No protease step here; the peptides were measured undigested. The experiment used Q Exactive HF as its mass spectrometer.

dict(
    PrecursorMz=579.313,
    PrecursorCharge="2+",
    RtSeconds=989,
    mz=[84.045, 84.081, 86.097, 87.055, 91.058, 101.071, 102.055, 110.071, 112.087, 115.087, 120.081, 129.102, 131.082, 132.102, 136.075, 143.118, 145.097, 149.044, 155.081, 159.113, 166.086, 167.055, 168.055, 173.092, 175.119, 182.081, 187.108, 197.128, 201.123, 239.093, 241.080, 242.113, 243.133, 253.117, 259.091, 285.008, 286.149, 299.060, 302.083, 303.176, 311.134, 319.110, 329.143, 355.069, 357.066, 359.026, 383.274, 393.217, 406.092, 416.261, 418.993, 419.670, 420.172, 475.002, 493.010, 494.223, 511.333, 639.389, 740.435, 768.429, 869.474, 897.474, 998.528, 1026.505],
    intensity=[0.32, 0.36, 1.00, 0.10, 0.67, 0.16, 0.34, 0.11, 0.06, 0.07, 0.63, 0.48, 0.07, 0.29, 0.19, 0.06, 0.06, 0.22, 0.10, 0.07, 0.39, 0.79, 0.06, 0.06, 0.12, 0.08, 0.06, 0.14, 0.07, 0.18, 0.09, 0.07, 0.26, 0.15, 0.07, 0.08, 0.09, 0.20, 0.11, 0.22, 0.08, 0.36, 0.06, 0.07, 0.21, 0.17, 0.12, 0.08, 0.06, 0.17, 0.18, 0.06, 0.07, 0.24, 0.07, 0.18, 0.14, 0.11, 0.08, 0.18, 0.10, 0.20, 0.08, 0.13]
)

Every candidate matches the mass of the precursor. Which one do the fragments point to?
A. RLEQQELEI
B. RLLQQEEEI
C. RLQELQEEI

B; RLLQQEEEI.

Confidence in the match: 98%
Peak labels: y1+ (132.102), b3+ (383.274), b4+ (511.333), b5+ (639.389), b6+ (768.429), b7+ (897.474), b8+ (1026.505), y2-H2O+ (243.133), a6+ (740.435), a7+ (869.474), immonium E-H2O (84.045), immonium L/I (86.097), immonium Q (101.071), immonium E (102.055), immonium R-NH3 (112.087)